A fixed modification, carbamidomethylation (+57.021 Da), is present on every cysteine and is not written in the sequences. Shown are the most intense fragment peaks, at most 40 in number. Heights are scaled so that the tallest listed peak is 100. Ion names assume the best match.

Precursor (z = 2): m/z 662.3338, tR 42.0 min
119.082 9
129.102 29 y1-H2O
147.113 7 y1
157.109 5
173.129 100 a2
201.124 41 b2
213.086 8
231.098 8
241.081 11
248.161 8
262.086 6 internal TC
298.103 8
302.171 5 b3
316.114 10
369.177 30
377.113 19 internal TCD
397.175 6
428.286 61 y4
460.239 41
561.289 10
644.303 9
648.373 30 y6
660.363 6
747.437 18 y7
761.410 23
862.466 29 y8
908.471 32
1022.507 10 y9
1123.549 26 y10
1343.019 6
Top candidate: TVTCDVGYPALK
How sure: near certain, 99%
Next best: none in contention
Modifications: only the fixed ones | Calculated monoisotopic mass: 1322.6540 Da | Mass error: -0.7 ppm | Share of listed intensity explained: 62% | Measured neutral mass: 1322.653 Da | Residues the ladder does not order: T1-V2, G7-Y8, P9-L11

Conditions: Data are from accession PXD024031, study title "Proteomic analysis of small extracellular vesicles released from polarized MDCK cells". Sampled organism(s): Canis lupus familiaris. Experimental condition: strain: MDCK; material: small extracellular vesicles (100,000 g pellet) from conditioned medium; medium: culture medium without fetal bovine serum. Digestion was done with trypsin. Spectra from Q Exactive.